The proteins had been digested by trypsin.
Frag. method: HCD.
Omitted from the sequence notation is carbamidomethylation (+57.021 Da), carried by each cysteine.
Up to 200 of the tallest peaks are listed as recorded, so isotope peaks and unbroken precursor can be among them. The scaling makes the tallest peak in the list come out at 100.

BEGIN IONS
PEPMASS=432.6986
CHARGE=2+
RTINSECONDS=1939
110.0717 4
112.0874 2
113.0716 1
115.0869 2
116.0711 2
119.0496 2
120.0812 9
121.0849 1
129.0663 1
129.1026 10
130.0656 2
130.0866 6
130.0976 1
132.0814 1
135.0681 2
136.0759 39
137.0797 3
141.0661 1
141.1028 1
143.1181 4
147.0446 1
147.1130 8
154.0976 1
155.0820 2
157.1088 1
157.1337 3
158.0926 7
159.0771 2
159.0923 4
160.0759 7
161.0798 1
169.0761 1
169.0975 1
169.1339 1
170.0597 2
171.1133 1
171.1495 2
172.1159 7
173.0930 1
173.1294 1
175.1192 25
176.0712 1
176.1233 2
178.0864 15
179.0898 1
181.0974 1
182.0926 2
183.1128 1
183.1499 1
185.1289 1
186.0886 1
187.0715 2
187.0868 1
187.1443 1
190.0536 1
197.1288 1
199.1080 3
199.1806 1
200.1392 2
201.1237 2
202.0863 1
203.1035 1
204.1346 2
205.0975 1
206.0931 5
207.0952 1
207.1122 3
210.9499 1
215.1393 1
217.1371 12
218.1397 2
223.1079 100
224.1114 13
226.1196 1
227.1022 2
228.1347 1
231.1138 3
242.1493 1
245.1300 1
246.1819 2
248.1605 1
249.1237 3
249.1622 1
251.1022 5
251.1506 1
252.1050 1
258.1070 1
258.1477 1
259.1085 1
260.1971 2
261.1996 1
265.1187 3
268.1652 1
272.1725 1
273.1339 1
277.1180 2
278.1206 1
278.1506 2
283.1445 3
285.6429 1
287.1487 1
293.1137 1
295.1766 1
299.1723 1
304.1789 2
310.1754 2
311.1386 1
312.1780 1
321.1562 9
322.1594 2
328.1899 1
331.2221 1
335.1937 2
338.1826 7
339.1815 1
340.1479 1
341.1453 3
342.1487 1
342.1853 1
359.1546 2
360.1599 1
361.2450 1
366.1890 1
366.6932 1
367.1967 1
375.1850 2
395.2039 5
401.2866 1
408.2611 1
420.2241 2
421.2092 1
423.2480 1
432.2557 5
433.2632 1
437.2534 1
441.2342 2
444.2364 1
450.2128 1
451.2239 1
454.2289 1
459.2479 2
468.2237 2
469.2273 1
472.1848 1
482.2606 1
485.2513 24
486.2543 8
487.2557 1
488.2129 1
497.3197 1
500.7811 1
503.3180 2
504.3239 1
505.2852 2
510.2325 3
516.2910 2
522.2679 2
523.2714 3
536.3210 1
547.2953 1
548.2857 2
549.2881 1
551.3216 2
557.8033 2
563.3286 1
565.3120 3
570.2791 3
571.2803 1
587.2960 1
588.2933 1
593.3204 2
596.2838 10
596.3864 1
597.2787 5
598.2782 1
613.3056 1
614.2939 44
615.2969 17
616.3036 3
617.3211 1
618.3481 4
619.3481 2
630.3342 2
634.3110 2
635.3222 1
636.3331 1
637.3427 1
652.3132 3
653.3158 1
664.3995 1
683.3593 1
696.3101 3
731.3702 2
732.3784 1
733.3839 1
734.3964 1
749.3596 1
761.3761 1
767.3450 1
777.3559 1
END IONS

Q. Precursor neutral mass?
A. Neutral mass: 863.383 Da; formula: (m/z − 1.00728) × 2.

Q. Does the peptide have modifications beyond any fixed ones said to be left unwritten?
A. None to report.

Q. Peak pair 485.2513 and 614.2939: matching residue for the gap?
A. The two peaks differ by 129.0426; this matches glutamate (E), residue mass 129.0426.

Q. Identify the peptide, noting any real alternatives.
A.
- SYEFYR | 0.98

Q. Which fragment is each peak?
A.
a2	223.1079
y4	614.2939
immonium Y	136.0759
y1	175.1192
y3	485.2513
y4 M+1	615.2969
a2 M+1	224.1114
y4-H2O	596.2838
y2-NH3	321.1562
immonium F	120.0812
y3 M+1	486.2543
y2	338.1826
y1-NH3	158.0926
b2	251.1022
FY-CO internal	283.1445
immonium Y M+1	137.0797
y4 M+2	616.3036
EF-CO internal	249.1237
YE-CO internal	265.1187
EF internal	277.1180
y3-NH3	468.2237
immonium R-NH3	112.0874
y2-NH3 M+1	322.1594
y1 M+1	176.1233
y5	777.3559
FY internal	311.1386
y1-H2O	157.1088
EF-H2O internal	259.1085
YE internal	293.1137
b2 M+1	252.1050
y3-NH3 M+1	469.2273
EF internal M+1	278.1206
immonium F M+1	121.0849
y3 M+2	487.2557

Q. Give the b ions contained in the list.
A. b2.

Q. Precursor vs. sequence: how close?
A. Referenced to the computed m/z of 432.6980, the error is +1.5 ppm.

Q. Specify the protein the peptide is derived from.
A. Vezatin (VEZT, Q9HBM0), residues 395 to 400.